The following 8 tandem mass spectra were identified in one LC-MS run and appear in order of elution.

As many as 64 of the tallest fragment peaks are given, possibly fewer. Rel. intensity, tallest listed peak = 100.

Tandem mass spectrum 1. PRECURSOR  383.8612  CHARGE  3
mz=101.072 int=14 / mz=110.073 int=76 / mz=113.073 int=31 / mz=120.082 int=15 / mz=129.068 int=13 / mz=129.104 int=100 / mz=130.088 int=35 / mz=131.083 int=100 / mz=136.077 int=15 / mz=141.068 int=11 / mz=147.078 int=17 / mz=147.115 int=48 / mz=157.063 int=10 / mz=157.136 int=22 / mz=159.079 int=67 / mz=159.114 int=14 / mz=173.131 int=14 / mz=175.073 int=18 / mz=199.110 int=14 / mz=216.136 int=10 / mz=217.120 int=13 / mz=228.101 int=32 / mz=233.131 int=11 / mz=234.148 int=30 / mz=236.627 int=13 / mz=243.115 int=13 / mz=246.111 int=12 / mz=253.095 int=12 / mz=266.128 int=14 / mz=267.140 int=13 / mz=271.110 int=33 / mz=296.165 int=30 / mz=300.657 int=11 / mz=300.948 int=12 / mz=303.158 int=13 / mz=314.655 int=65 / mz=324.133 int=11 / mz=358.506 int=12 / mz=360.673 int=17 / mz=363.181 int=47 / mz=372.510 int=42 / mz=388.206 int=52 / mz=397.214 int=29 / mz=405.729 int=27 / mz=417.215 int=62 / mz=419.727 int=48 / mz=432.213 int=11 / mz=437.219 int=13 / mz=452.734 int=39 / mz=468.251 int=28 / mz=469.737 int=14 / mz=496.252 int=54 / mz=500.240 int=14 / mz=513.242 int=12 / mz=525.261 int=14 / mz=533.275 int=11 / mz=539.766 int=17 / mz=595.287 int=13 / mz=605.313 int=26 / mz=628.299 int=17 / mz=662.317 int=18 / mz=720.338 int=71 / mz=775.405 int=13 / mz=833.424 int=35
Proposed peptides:
1. NPYLEDRDK - 90%
Mods: none | Monoisotopic mass: 1148.5462 Da | Share of listed intensity explained: 18% | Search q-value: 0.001
Peak identities: 129.10 (y1-18) | 388.21 (y6^2) | 147.12 (y1) | 130.09 (y1-17) | 662.32 (y5) | 136.08 (imm(Y)) | 469.74 (y7^2) | 775.41 (y6) | 267.14 (y4^2) | 533.28 (y4)

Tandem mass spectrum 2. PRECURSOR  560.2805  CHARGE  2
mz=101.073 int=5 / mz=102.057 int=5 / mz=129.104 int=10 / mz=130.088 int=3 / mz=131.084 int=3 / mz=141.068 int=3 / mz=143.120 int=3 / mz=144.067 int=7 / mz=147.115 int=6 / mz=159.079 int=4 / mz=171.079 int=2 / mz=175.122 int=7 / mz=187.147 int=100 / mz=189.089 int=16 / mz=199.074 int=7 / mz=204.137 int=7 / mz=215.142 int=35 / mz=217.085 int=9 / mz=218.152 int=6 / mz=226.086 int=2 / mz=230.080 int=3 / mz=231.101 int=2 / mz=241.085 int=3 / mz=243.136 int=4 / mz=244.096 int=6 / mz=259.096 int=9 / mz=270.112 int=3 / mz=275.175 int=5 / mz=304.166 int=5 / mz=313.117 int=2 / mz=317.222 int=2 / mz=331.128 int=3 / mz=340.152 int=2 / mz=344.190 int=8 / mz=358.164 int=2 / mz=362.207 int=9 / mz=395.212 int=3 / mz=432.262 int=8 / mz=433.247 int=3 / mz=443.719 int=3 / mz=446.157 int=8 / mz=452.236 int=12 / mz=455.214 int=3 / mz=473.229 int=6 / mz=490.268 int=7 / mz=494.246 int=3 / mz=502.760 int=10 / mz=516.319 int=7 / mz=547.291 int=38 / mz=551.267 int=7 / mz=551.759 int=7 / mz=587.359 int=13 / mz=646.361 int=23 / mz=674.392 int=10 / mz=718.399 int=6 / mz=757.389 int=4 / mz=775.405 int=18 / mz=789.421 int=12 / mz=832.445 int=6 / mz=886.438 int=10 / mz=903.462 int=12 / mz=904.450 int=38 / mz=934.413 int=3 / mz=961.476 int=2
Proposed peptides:
1. ASENMAAQVAK - 90%
Mods: none | Monoisotopic mass: 1118.5390 Da | Share of listed intensity explained: 14% | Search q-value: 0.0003
Peak identities: 587.36 (y6) | 129.10 (y1-18) | 516.32 (y5) | 832.45 (y8) | 218.15 (y2) | 718.40 (y7) | 147.12 (y1) | 102.06 (imm(E)) | 101.07 (imm(Q)) | 159.08 (b2) | 131.08 (a2) | 141.07 (b2-18) | 270.11 (b3-18) | 130.09 (y1-17) | 317.22 (y3)

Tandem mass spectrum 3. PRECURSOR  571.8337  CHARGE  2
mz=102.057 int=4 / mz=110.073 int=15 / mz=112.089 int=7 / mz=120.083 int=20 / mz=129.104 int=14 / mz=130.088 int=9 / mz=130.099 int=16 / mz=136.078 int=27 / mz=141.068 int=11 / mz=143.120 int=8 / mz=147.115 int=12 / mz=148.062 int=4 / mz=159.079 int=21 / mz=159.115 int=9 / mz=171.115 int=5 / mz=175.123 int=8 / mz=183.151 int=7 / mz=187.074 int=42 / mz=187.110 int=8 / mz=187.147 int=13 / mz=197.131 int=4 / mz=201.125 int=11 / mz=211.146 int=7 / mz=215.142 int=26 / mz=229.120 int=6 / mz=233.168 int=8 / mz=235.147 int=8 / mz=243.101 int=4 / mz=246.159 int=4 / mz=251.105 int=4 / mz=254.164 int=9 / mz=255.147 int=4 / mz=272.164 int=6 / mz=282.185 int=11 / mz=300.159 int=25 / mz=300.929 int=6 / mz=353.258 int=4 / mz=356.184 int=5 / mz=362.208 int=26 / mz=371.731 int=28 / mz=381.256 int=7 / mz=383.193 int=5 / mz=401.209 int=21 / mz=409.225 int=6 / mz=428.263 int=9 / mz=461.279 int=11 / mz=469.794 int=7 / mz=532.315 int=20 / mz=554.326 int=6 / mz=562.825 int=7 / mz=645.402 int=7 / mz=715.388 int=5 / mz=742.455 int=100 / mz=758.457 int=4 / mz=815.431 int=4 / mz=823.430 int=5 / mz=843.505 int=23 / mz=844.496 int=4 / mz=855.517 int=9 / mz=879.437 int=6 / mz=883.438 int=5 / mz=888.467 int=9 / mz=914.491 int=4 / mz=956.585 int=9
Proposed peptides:
1. GELTPLAVSQK - 99%
Mods: none | Monoisotopic mass: 1141.6343 Da | Share of listed intensity explained: 65% | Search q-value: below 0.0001
Peak identities: 742.46 (y7) | 187.07 (b2) | 371.73 (y7^2) | 215.14 (int. LT) | 362.21 (y3) | 300.16 (b3) | 843.51 (y8) | 159.08 (a2) | 401.21 (b4) | 532.32 (y5) | 129.10 (y1-18) | 187.15 (int. LT-28) | 147.12 (y1) | 282.19 (int. PLA) | 461.28 (y4) | 159.12 (int. VS-28) | 956.59 (y9) | 130.09 (y1-17) | 143.12 (int. AV-28) | 187.11 (int. VS) | 645.40 (y6) | 381.26 (int. PLAV) | 211.15 (int. PL) | 183.15 (int. PL-28) | 469.79 (y9-18^2) | 562.83 (p-18^2) | 272.16 (a3) | 171.12 (int. AV) | 102.06 (imm(E)) | 197.13 (int. LT-18)

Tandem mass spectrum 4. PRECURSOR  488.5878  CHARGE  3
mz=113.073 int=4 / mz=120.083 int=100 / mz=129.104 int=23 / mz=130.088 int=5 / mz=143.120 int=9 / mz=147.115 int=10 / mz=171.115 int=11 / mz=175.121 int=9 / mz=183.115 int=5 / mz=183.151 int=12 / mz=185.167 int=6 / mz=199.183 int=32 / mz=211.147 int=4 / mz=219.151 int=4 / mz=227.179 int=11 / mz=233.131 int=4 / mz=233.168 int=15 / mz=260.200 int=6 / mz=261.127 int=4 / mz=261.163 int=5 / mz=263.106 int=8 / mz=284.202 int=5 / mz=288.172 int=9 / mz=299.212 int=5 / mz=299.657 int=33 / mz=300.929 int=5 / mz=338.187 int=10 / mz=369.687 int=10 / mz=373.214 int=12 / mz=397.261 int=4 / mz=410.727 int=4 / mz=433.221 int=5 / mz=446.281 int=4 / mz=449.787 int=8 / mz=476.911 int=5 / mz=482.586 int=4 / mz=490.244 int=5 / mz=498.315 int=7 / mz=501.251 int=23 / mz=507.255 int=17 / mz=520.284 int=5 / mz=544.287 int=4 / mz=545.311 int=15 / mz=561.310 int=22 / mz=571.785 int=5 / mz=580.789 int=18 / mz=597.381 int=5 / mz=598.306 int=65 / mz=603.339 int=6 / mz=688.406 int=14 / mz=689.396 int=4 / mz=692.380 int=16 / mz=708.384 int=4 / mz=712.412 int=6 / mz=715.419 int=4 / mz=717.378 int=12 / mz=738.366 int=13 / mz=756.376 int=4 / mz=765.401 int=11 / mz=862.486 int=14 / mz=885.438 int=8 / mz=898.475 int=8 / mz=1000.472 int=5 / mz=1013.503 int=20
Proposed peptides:
1. KAVFDFGTPYYR - 99%
Mods: none | Monoisotopic mass: 1462.7245 Da | Share of listed intensity explained: 50% | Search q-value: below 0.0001
Peak identities: 120.08 (imm(F)) | 598.31 (y4) | 299.66 (y4^2) | 501.25 (y3) | 561.31 (b5) | 738.37 (y6-18) | 765.40 (b7) | 171.12 (int. AV) | 338.19 (y2) | 369.69 (y6-18^2) | 175.12 (y1) | 143.12 (int. AV-28) | 263.11 (int. FD) | 885.44 (y7-18) | 1000.47 (y8-18) | 299.21 (b3) | 183.12 (b2-17) | 233.13 (int. PY-28) | 261.13 (int. PY) | 708.38 (b6) | 446.28 (b4) | 756.38 (y6) | 482.59 (p-18^3) | 544.29 (b5-17)

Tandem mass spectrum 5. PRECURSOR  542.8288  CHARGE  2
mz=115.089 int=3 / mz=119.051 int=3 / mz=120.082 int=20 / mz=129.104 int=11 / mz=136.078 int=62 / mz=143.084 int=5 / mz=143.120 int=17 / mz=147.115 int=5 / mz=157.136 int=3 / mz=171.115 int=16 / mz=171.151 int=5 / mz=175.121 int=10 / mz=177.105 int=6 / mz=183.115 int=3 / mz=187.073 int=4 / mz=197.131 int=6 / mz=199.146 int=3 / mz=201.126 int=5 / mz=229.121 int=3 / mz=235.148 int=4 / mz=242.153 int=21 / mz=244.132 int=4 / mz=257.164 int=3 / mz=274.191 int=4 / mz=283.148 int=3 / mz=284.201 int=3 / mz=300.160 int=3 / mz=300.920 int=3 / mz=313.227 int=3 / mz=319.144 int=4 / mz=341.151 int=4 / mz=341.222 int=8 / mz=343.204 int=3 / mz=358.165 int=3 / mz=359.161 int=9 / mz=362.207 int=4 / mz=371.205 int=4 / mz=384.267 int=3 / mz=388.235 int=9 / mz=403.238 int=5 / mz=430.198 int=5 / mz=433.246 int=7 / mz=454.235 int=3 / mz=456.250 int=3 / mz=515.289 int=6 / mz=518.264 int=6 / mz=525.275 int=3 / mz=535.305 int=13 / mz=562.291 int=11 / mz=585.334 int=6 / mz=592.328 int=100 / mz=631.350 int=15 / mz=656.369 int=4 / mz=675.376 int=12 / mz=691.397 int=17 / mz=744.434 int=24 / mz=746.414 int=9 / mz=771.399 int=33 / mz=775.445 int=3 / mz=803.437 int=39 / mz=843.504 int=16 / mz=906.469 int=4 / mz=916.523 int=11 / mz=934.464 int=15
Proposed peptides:
1. AAVVIIDVER - 98%
Mods: none | Monoisotopic mass: 1083.6288 Da | Share of listed intensity explained: 18% | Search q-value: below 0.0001
Peak identities: 744.43 (y6) | 242.15 (b3) | 843.50 (y7) | 631.35 (y5) | 175.12 (y1) | 341.22 (b4) | 518.26 (y4) | 143.08 (b2) | 403.24 (y3) | 313.23 (a4) | 115.09 (a2)
Further peaks fit a co-eluting peptide: KVDIEADYVGFNVR [z=3] - 274.19 (y2) | 343.20 (b3) | 388.24 (y3) | 535.31 (y4) | 585.33 (b5) | 592.33 (y5) | 656.37 (b6) | 691.40 (y6) | 771.40 (b7) | 934.46 (b8)

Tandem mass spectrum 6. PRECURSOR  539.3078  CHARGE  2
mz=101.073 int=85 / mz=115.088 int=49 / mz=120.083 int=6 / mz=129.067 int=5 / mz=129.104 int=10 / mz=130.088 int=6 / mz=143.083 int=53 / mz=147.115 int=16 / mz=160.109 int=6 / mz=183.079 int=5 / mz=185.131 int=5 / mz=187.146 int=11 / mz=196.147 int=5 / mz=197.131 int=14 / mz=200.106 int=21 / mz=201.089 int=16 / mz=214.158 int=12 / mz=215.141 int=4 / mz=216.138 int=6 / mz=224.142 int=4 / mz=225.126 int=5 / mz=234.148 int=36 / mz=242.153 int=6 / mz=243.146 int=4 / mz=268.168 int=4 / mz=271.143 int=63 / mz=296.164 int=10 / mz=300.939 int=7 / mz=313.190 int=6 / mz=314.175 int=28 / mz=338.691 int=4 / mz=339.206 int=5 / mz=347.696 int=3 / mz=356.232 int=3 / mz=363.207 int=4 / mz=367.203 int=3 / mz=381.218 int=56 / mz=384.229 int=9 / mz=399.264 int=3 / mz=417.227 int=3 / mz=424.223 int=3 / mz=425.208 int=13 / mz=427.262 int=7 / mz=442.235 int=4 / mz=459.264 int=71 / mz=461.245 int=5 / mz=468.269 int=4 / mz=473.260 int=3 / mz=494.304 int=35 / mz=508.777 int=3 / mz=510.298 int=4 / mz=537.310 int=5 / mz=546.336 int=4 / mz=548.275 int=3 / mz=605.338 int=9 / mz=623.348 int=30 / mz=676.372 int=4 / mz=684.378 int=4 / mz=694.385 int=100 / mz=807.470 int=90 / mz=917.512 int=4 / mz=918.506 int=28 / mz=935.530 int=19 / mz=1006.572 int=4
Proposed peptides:
1. AAQLAEIFSK - 99%
Mods: none | Monoisotopic mass: 1076.5866 Da | Share of listed intensity explained: 89% | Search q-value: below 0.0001
Peak identities: 694.39 (y6) | 807.47 (y7) | 101.07 (imm(Q)) | 459.26 (y8-18^2) | 271.14 (b3) | 381.22 (y3) | 143.08 (b2) | 115.09 (a2) | 234.15 (y2) | 494.30 (y4) | 623.35 (y5) | 918.51 (y8-17) | 314.18 (int. LAE) | 200.11 (int. AQ) | 935.53 (y8) | 201.09 (int. AE) | 147.12 (y1) | 214.16 (int. QL-28) | 296.16 (int. LAE-18) | 129.10 (y1-18) | 384.23 (b4) | 605.34 (y5-18) | 427.26 (int. LAEI) | 242.15 (int. QL) | 313.19 (int. AQL) | 130.09 (y1-17) | 216.14 (y2-18) | 120.08 (imm(F)) | 461.25 (int. AEIF) | 185.13 (int. LA) | 183.08 (int. AE-18) | 676.37 (y6-18) | 243.15 (a3) | 363.21 (y3-18) | 338.69 (y6-18^2) | 442.24 (int. QLAE) | 917.51 (y8-18) | 1006.57 (y9) | 468.27 (y8^2) | 356.23 (a4) | 347.70 (y6^2) | 367.20 (b4-17)

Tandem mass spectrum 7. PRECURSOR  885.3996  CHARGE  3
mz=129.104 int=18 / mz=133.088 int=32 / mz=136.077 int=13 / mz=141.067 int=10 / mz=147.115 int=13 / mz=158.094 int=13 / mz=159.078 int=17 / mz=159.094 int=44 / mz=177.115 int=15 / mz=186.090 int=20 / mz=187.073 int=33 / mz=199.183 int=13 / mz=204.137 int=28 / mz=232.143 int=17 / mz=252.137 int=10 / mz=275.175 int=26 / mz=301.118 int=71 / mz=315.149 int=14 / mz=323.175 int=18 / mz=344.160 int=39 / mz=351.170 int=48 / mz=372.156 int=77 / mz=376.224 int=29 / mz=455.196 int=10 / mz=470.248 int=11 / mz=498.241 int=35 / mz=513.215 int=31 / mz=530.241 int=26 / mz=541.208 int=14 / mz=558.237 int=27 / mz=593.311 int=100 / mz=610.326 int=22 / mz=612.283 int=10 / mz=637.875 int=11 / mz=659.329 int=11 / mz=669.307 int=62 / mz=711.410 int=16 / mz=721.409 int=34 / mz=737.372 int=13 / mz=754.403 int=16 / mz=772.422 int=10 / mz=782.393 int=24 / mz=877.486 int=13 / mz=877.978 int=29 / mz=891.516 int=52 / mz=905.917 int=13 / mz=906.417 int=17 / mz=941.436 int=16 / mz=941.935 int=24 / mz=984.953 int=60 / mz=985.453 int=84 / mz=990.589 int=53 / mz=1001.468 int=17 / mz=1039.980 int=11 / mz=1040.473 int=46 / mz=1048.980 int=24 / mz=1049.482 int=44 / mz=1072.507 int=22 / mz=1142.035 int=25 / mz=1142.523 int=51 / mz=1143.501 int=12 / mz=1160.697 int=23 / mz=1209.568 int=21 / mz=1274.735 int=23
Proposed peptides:
1. GENAWQSANAETWHAFEDAYTAGK - 99%
Mods: none | Monoisotopic mass: 2653.1470 Da | Share of listed intensity explained: 50% | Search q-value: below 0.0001
Peak identities: 985.45 (y18^2 isotope) | 372.16 (b4) | 301.12 (b3) | 984.95 (y18^2) | 1040.47 (y19-17^2) | 1049.48 (y19^2 isotope) | 159.09 (imm(W)) | 344.16 (a4) | 187.07 (b2) | 376.22 (y4) | 204.14 (y2) | 558.24 (b5) | 530.24 (a5) | 275.18 (y3) | 941.94 (y17^2 isotope) | 1048.98 (y19^2) | 1072.51 (y10) | 610.33 (y6) | 1209.57 (y11) | 129.10 (y1-18) | 1001.47 (y9) | 159.08 (a2) | 906.42 (y16^2 isotope) | 941.44 (y17^2) | 541.21 (b5-17) | 147.12 (y1) | 136.08 (imm(Y)) | 905.92 (y16^2) | 1039.98 (y19-18^2)

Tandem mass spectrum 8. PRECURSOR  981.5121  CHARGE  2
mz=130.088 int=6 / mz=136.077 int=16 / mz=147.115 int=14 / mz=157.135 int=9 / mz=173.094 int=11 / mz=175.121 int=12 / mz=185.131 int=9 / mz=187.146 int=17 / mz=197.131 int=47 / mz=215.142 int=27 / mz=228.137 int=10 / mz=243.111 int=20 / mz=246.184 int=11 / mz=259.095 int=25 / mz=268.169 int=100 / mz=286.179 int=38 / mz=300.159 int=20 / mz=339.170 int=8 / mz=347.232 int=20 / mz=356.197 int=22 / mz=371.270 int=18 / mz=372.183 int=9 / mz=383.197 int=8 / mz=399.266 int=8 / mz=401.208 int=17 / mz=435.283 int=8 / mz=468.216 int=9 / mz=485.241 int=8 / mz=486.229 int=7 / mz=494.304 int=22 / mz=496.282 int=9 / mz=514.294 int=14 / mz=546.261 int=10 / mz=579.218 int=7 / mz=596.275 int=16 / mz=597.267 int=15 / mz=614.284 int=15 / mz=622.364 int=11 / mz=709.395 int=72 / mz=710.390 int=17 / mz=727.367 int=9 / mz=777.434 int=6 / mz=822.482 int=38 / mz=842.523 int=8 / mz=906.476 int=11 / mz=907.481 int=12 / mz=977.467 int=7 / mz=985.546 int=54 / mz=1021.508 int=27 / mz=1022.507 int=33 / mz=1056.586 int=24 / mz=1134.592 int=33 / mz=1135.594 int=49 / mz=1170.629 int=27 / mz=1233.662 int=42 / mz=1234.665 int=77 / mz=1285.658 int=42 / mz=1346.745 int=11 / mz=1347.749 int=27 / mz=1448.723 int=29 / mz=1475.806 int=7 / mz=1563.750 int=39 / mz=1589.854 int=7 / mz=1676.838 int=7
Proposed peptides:
1. LTALDYDNAYISQFTVK - 99%
Mods: none | Monoisotopic mass: 1960.9782 Da | Share of listed intensity explained: 57% | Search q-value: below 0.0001
Peak identities: 268.17 (b3-18) | 709.40 (y6) | 985.55 (y8) | 197.13 (b2-18) | 1285.66 (y11) | 1563.75 (y13) | 286.18 (b3) | 822.48 (y7) | 1448.72 (y12) | 215.14 (b2) | 1170.63 (y10) | 1056.59 (y9) | 494.30 (y4) | 300.16 (int. ALD) | 347.23 (y3) | 371.27 (a4) | 401.21 (int. TALD) | 187.15 (a2) | 136.08 (imm(Y)) | 514.29 (b5) | 147.12 (y1) | 246.18 (y2) | 622.36 (y5) | 173.09 (int. TA) | 185.13 (int. AL) | 496.28 (b5-18) | 157.14 (int. AL-28) | 399.27 (b4) | 1676.84 (y14) | 977.47 (b9) | 130.09 (y1-17)

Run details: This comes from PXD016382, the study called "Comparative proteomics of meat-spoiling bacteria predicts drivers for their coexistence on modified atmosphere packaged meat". Recorded for this sample: material: bacterial cells; medium: meat simulation medium; time: exponential growth phase. The peptides come from proteins digested with trypsin. Peptides were fragmented with HCD and the spectra were recorded on Q Exactive HF-X.